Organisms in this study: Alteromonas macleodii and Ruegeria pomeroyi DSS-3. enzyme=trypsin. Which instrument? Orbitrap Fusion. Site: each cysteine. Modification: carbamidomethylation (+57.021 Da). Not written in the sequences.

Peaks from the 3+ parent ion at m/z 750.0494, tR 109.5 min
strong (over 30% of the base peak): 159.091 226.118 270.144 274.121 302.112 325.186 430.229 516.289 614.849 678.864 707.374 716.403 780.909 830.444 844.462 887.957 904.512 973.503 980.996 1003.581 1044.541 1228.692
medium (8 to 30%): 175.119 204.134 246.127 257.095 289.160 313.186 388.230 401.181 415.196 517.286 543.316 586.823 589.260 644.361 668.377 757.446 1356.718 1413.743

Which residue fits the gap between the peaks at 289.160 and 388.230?
That is a gap of 99.070, so it matches valine (V) (residue mass 99.068).

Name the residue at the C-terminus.
Arginine, written R.

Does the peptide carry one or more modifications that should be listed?
The answer is no.

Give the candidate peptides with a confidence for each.
SSIWDVFGPSKAEQTVQVNR - 99%

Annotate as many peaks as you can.
159.091 imm(W)
175.119 y1
270.144 b3-H2O
289.160 y2
302.112 WD internal
313.186 PSK internal
388.230 y3
401.181 WDV internal
415.196 IWD internal
516.289 y4
586.823 y10^2+
589.260 b5
678.864 y12^2+
707.374 y13^2+
716.403 y6
780.909 y14^2+
830.444 y15^2+
844.462 y7
887.957 y16^2+
973.503 y8
980.996 y17^2+
1044.541 y9
1356.718 y12
1413.743 y13

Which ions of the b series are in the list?
b5.

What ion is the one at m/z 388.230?
The peak at m/z 388.230 belongs to y3, i.e. the last 3 residues (VNR), charge 1+.

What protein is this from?
Uncharacterized protein (SPO3431, Q5LMY1, Ruegeria pomeroyi), residues 56 to 75.

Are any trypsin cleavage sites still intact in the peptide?
The peptide has 1, after K11.